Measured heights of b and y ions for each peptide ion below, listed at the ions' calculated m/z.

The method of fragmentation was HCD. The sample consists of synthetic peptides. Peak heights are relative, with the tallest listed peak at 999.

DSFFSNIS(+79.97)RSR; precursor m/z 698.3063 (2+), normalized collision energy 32
[
350.135  999 <b3>
175.119  679 <y1>
262.151  430 <y2>
418.252  310 <y3>
899.409  300 <y7>
203.066  260 <b2>
497.203  260 <b4>
585.250  170 <y4>
]

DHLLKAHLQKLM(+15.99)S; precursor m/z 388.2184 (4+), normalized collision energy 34
[
253.093  999 <b2>
366.177  619 <b3>
106.050  270 <y1>
408.230  170 <b7^2>
240.134  90 <b4^2>
494.264  70 <y4>
436.737  60 <y7^2>
479.261  60 <b4>
272.489  50 <b7^3>
433.263  50 <b11^3>
622.323  50 <y5>
464.772  40 <b8^2>
472.255  40 <y8^2>
528.801  40 <b9^2>
536.303  30 <y9^2>
592.845  30 <y10^2>
735.407  30 <y6>
352.870  10 <b9^3>
395.566  10 <y10^3>
678.393  10 <b6>
]

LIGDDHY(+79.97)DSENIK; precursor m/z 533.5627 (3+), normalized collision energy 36
[
686.756  999 <y11^2>
147.113  859 <y1>
260.197  350 <y2>
543.219  330 <y8^2>
948.371  300 <y7>
600.732  290 <y9^2>
590.314  200 <y5>
743.298  200 <y12^2>
705.341  180 <y6>
227.175  150 <b2>
374.240  150 <y3>
658.246  50 <y10^2>
]

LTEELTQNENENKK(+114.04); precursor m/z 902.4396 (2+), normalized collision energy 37
[
389.251  999 <y2>
215.139  869 <b2>
503.294  829 <y3>
989.465  809 <y7>
1218.571  809 <y9>
473.224  789 <b4>
746.379  649 <y5>
875.422  529 <y6>
632.336  440 <y4>
344.182  330 <b3>
1331.655  240 <y10>
1117.523  230 <y8>
586.308  130 <b5>
1460.698  130 <y11>
]

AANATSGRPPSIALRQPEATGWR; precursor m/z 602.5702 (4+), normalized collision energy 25
[
694.040  999 <y19^3>
660.357  552 <y18^3>
755.733  375 <y21^3>
717.719  302 <y20^3>
631.346  198 <y17^3>
257.124  125 <b3>
328.162  94 <b4>
143.081  83 <b2>
429.209  21 <b5>
560.306  21 <y15^3>
839.955  21 <y15^2>
779.412  10 <y22^3>
]

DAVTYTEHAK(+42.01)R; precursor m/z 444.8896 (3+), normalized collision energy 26
[
524.265  999 <y8^2>
573.799  460 <y9^2>
473.741  450 <y7^2>
187.071  350 <b2>
783.411  310 <y6>
392.209  240 <y6^2>
553.320  210 <y4>
416.262  130 <y3>
682.363  130 <y5>
946.474  90 <y7>
277.164  80 <y4^2>
286.140  60 <b3>
175.119  50 <y1>
341.685  30 <y5^2>
345.224  30 <y2>
609.317  20 <y10^2>
1047.522  20 <y8>
]

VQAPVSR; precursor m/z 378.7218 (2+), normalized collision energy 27
[
529.309  999 <y5>
458.272  480 <y4>
228.134  400 <b2>
229.640  130 <y4^2>
657.368  130 <y6>
299.171  90 <b3>
175.119  30 <y1>
262.151  30 <y2>
265.158  20 <y5^2>
361.219  20 <y3>
329.188  10 <y6^2>
]

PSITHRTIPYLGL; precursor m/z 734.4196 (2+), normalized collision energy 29
[
906.516  999 <b8>
583.819  981 <b10^2>
562.324  714 <y5>
640.362  660 <b11^2>
502.288  446 <b9^2>
453.761  410 <b8^2>
668.872  357 <b12^2>
1166.632  321 <b10>
1170.663  250 <y10>
185.092  196 <b2>
1069.615  196 <y9>
302.207  161 <y3>
189.123  143 <y2>
793.432  107 <b7>
132.102  89 <y1>
685.893  89 <y12^2>
932.556  89 <y8>
1279.716  89 <b11>
298.176  71 <b3>
692.384  71 <b6>
1283.747  71 <y11>
397.219  54 <b7^2>
399.224  54 <b4>
1336.737  54 <b12>
1370.779  54 <y12>
465.271  36 <y4>
536.283  36 <b5>
642.377  36 <y11^2>
675.408  36 <y6>
585.835  18 <y10^2>
]

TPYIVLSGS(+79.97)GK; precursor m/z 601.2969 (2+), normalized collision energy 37
[
362.171  999 <b3>
199.108  869 <b2>
147.113  789 <y1>
727.339  240 <y7>
204.134  230 <y2>
475.255  210 <b4>
628.270  140 <y6>
840.423  140 <y8>
515.186  130 <y5>
574.324  130 <b5>
]

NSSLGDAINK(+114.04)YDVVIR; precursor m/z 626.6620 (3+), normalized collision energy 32
[
764.430  999 <y6>
1120.611  699 <y8>
601.367  649 <y5>
202.082  440 <b2>
486.340  420 <y4>
387.271  310 <y3>
1006.568  310 <y7>
175.119  250 <y1>
560.809  220 <y8^2>
738.894  210 <y12^2>
288.203  180 <y2>
1233.695  150 <y9>
503.788  130 <y7^2>
617.351  100 <y9^2>
795.436  100 <y13^2>
838.952  90 <y14^2>
289.114  70 <b3>
710.383  70 <y11^2>
652.870  60 <y10^2>
1304.732  60 <y10>
1476.781  50 <y12>
882.468  30 <y15^2>
574.247  20 <b6>
1419.759  20 <y11>
]

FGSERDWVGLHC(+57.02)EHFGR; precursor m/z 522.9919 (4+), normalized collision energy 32
[
647.964  999 <y16^3>
556.756  301 <y9^2>
628.957  279 <y15^3>
471.704  269 <y7^2>
805.341  183 <y6>
516.268  86 <y4>
645.310  86 <y5>
878.379  75 <b7>
205.097  64 <b2>
379.209  64 <y3>
606.291  54 <y10^2>
692.300  43 <b6>
942.400  43 <y7>
175.119  32 <y1>
232.140  32 <y2>
403.174  32 <y6^2>
528.246  32 <y8^2>
699.330  32 <y11^2>
314.805  21 <y7^3>
371.507  21 <y9^3>
439.693  21 <b7^2>
556.932  21 <y13^3>
599.946  21 <y14^3>
404.529  11 <y10^3>
756.844  11 <y12^2>
]

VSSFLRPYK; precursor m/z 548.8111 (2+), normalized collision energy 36
[
997.547  999 <y8>
910.515  859 <y7>
676.414  410 <y5>
823.482  400 <y6>
187.108  270 <b2>
499.277  240 <y8^2>
407.229  210 <y3>
563.330  200 <y4>
455.761  160 <y7^2>
147.113  150 <y1>
412.245  110 <y6^2>
690.393  70 <b6>
310.176  60 <y2>
950.509  30 <b8>
274.140  20 <b3>
338.711  20 <y5^2>
]